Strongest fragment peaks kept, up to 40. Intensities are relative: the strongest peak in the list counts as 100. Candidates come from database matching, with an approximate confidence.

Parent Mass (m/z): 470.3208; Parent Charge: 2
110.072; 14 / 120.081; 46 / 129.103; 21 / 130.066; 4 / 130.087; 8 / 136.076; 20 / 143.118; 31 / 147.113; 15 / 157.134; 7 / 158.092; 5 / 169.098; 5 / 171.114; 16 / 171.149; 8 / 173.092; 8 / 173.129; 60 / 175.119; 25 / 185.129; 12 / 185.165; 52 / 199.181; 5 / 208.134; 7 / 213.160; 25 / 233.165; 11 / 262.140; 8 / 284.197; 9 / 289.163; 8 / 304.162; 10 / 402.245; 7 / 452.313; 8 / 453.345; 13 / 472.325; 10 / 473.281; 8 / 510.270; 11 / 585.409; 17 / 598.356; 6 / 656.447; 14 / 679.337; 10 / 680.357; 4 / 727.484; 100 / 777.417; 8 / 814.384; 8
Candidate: LVAAIALLR, probability 0.99
Modifications: none; Chemical formula: C44H82N12O10; Theoretical neutral mass: 938.6277 Da; Precursor error: -0.7 ppm; Explained intensity: 39%; Cleavages seen: 5 of 8; Organism: Trypanosoma brucei
Marked peaks: 158.092: y1-NH3, 175.119: y1, 185.165: a2, 213.160: b2, 284.197: b3, 472.325: y4, 585.409: y5, 656.447: y6, 727.484: y7

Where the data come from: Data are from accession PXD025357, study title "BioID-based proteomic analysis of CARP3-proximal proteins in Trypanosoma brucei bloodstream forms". This sample is of Trypanosoma brucei origin. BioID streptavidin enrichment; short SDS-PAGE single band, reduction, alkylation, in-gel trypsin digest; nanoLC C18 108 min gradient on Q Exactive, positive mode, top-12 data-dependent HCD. Experimental condition: material: cells; time: bloodstream form. Protein digestion was performed with trypsin. Spectra from Q Exactive. Fragments with a clear isotope pattern were recalculated as singly charged ions.